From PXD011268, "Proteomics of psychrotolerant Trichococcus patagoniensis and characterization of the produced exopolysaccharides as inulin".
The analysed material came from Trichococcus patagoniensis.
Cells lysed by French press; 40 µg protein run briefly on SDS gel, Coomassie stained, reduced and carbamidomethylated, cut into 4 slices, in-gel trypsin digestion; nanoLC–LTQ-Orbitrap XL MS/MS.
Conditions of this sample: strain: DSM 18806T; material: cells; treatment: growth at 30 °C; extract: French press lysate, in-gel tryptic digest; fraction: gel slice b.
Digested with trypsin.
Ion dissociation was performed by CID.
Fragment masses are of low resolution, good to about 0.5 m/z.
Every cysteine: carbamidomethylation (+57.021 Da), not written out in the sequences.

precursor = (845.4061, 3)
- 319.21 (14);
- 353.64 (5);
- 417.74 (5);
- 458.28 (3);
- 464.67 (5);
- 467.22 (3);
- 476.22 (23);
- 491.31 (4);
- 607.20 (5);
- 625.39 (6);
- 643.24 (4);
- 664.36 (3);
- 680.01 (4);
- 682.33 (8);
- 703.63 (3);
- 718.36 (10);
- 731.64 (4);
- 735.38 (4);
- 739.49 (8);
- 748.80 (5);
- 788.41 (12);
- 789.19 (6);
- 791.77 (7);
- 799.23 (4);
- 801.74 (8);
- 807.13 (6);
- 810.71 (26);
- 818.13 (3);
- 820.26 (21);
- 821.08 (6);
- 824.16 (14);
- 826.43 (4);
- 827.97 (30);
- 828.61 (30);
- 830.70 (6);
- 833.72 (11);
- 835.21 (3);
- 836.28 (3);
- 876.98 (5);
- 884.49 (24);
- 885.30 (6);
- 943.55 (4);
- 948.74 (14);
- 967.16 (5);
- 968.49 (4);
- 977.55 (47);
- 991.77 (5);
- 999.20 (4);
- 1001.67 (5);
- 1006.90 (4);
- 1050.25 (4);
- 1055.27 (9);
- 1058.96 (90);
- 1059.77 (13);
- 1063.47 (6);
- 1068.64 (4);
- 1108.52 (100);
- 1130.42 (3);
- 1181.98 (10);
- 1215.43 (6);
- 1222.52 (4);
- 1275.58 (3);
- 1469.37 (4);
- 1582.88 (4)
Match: NGFVM[Dioxidation]GEGAGILM[Oxidation]LENLDHALER
Posterior probability: 90%
Mods: dioxidation on M5 and oxidation on M13; Precursor mass error: +0.9 ppm; Bonds covered: 11 of 22; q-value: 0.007; Protein match: 3-oxoacyl-[acyl-carrier-protein] synthase 2 (C8U37_10974, A0A2T5IKG9); Taxon: Trichococcus patagoniensis
Labelled peaks:
319.21 → b3
625.39 → y5
735.38 → y12^2+
739.49 → y20^3+
788.41 → y21^3+
820.26 → y14^2+
824.16 → b8
884.49 → y16^2+
948.74 → y17^2+
977.55 → y18^2+
1058.96 → y19^2+
1108.52 → y20^2+
1181.98 → y21^2+
1582.88 → y13